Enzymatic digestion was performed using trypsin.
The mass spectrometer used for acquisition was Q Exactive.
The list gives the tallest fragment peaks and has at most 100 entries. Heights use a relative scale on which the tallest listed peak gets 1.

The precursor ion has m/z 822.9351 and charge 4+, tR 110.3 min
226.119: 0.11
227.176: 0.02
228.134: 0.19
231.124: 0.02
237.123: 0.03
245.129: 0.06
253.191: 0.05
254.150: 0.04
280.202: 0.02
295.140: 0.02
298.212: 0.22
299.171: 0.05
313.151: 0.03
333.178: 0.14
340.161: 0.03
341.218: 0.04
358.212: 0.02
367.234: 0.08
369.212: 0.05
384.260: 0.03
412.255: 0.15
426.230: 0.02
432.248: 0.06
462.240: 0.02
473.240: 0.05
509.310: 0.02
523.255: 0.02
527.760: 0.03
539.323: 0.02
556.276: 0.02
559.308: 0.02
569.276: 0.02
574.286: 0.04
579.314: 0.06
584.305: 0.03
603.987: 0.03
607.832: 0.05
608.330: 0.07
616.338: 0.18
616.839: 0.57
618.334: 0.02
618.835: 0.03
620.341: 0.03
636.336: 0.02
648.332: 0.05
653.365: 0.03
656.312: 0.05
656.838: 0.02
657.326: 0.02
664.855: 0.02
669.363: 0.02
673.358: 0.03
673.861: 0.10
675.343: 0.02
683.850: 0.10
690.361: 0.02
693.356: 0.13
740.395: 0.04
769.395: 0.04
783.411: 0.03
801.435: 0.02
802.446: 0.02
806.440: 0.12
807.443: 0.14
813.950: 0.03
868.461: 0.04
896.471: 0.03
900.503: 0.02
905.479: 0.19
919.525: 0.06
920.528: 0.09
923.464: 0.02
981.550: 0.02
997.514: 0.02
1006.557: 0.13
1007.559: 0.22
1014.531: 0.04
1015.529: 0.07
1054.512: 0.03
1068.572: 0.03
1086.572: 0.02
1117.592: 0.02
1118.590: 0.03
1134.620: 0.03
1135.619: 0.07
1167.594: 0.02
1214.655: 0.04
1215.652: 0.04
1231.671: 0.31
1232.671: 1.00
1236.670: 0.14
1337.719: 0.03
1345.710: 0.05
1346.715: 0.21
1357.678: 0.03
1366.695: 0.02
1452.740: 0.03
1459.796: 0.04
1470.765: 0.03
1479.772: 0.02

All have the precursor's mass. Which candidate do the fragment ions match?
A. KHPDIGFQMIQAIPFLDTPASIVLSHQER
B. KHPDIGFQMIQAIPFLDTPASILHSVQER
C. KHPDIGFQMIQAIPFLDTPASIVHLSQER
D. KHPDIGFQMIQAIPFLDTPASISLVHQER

Answer: A
Matched b and y ion counts: 25 for A, 22 for B, 23 for C and 23 for D.

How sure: very high, 99%
Fragment matches: 905.479 [y16++]; 1236.670 [y11]; 683.850 [b12++]; 656.312 [y5]; 648.332 [b11++]; 740.395 [b13++]; 868.461 [y7]; 769.395 [y6]; 1337.719 [y12]; 783.411 [y14++]; 618.835 [y11++]; 1452.740 [y13]; 1054.512 [b9]; 527.760 [b9++]; 603.987 [y16+++]; 896.471 [y16-H2O++]; 584.305 [b10++]; 1068.572 [y9]; 923.464 [b8]; 1366.695 [b12]; 462.240 [b8++]; 1167.594 [b10]; 675.343 [b12-NH3++]; 1479.772 [b13]; 669.363 [y12++]; 569.276 [y4]; 981.550 [y8]